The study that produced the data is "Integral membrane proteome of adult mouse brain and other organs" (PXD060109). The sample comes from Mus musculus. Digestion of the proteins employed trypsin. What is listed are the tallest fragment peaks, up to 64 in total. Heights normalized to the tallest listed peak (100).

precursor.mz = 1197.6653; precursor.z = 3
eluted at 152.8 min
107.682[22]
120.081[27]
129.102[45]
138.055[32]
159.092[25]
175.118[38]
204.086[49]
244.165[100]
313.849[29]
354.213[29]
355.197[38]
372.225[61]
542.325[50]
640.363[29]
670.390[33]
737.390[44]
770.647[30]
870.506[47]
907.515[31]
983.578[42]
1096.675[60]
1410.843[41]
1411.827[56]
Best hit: GVVDGVLATINLQSQQELMALNTVLLSIQGIQPK, highly likely
Calculated mass: 3589.9753 Da; Protein match: Beta-galactosidase-1-like protein 2 (Glb1l2, Q3UPY5); Residues: 240-273; Species: Mus musculus; Measured neutral mass: 3589.974 Da
Labelled peaks: a2 at 129.102, y2 at 244.165, y3-18 at 354.213, y3-17 at 355.197, y3 at 372.225, y5 at 542.325, b7 at 640.363, y6 at 670.390, y8 at 870.506, b10-18 at 907.515, y9 at 983.578, y10 at 1096.675, y13 at 1410.843